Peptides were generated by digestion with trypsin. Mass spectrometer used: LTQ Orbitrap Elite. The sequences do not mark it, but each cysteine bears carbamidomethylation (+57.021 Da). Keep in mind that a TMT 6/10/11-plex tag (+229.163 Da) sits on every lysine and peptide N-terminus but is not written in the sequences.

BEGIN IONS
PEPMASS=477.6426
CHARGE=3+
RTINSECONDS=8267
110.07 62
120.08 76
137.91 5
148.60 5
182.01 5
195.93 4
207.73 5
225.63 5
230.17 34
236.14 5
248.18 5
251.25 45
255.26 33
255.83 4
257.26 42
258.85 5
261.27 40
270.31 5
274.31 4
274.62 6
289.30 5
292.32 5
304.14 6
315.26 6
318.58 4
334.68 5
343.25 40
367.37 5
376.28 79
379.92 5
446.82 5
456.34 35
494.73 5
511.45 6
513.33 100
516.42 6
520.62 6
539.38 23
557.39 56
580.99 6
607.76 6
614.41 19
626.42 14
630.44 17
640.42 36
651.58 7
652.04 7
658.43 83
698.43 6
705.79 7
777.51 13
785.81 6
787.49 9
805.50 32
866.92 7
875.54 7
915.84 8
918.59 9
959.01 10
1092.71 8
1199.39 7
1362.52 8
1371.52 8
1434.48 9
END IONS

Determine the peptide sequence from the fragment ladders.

Given a precursor m/z of 477.6426 and a charge of 3+, the neutral mass equals 1429.906 Da.

y fragments, read from the C-terminus, starting with one water and one proton (19.018):
y1 376.28: +357.26 = K(+229.16)
y2 513.33: +137.05 = H
y3 626.42: +113.09 = L/I
Interval from the last y ion to the full peptide (MH+): 804.49 = an open gap

b ions, from the N-terminus, starting at a proton (1.007):
b1 343.25: +342.24 = L/I with the terminal +229.16
b2 456.34: +113.09 = L/I
b3 557.39: +101.05 = T
b4 658.43: +101.04 = T
b5 805.50: +147.07 = F
b6 918.59: +113.09 = L/I
What is left from the last b ion to MH+ less water: 494.31 = a gap consistent with H + K(+229.16)

matched_peptide = LLTTFIHK; calculated_mass = 1429.906 Da. Caveat: nothing in these steps tells L from I.

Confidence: 99%
Marked peaks: y1 +K 376.28; y2 +H 513.33; y3 +I 626.42; b1 +L 343.25; b2 +L 456.34; b3 +T 557.39; b4 +T 658.43; b5 +F 805.50; b6 +I 918.59; b3-H2O 539.38; b4-H2O 640.42; b5-H2O 787.49; a1 315.26; a4 630.44; a5 777.51; imm(H) 110.07; imm(F) 120.08; intact tag 230.17